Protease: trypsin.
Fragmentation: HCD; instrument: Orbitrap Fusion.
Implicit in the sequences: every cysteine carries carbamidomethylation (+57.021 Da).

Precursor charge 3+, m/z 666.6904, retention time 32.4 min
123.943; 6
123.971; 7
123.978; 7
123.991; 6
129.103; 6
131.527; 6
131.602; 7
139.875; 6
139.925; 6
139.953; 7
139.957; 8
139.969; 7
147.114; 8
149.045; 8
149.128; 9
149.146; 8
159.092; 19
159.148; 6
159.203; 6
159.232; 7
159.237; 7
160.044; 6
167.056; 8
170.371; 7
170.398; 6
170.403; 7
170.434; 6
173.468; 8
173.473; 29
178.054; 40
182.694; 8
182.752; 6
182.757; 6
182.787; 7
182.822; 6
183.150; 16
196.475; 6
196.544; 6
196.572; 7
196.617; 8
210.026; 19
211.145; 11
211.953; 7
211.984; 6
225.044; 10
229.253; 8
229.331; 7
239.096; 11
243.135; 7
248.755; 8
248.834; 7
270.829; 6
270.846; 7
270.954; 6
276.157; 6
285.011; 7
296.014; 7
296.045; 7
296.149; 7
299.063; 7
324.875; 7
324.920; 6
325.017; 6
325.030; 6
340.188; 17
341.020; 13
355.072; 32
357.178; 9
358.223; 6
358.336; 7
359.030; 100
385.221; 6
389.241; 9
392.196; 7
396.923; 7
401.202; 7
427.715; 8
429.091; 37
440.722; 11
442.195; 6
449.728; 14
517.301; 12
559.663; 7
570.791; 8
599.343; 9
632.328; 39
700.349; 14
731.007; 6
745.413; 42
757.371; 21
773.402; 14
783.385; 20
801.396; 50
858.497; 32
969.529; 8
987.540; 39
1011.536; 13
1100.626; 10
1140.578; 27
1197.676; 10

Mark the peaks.
b7	801.396
y6	745.413
y8	987.540
y5	632.328
y7	858.497
b10	1140.578
b7-H2O	783.385
internal PLE	340.188
b6	700.349
b8^2	449.728
a7	773.402
b9	1011.536
y4	517.301
b8-H2O^2	440.722
y10	1197.676
y9	1100.626
internal IDQ	357.178
y3	389.241
y10^2	599.343
y8-H2O	969.529
y1	147.114
b10^2	570.791
b7^2	401.202
b7-H2O^2	392.196
b3	385.221
y2	276.157
y1-H2O	129.103

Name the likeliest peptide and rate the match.
LDRPSMTPLELIDQLEK
Conf.: high, 99%

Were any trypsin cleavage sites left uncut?
Missed sites: 0.

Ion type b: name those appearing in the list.
b3, b6, b7, b8, b9 and b10.

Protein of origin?
Peptide chain release factor 3 (pfrC, Q1Q7N1, Kuenenia stuttgartiensis), residues 159 to 175.

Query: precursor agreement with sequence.
Theoretical m/z = 666.6907, thus error = -0.5 ppm.